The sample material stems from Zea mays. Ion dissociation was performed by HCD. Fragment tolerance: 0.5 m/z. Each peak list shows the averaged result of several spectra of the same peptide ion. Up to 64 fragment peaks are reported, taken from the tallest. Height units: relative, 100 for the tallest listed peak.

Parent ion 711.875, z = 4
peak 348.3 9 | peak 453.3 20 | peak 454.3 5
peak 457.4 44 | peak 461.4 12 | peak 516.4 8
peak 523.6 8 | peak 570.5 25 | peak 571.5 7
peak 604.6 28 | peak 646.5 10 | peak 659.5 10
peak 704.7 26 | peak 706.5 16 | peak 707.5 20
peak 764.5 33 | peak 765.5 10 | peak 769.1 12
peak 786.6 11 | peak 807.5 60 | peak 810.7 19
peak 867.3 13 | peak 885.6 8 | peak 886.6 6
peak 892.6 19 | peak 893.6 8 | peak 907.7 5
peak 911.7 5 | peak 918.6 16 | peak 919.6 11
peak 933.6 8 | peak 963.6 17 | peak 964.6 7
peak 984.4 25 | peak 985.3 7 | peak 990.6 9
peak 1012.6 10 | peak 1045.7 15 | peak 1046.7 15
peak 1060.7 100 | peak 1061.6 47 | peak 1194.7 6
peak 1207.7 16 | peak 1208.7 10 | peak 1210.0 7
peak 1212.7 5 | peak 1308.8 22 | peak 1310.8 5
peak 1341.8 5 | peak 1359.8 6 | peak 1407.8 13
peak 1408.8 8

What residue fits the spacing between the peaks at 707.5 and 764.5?
The match is glycine (G): gap 57.0, residue mass 57.0.

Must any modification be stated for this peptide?
Nope.

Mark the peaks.
y(4) (457.4) | y(5) (570.5) | y(6) (707.5) | y(7) (764.5) | y(8) (892.6) | y(9) (963.6) | y(10) (1060.7) | y(11) (1207.7) | y(12) (1308.8) | y(13) (1407.8) | y(13) 2+ (704.7) | y(18) 2+ (984.4) | y(22) 3+ (807.5) | b(15) 2+ (769.1) | b(23) 2+ (1194.7) | a(13) (1310.8) | y(11) 2+ or b(12)-H2O 2+ (604.6) | y(15) 2+ or b(16)-H2O 2+ (810.7) | y(16) 2+ or b(25) 3+ (867.3) | y(5) isotope (571.5) | y(7) isotope (765.5) | y(8) isotope (893.6) | y(9) isotope (964.6) | y(10) isotope (1061.6) | y(11) isotope (1208.7) | y(13) isotope (1408.8)

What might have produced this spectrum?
{"GAAPEPEPEPHLLVVTFPAQGHINPAR": 0.99}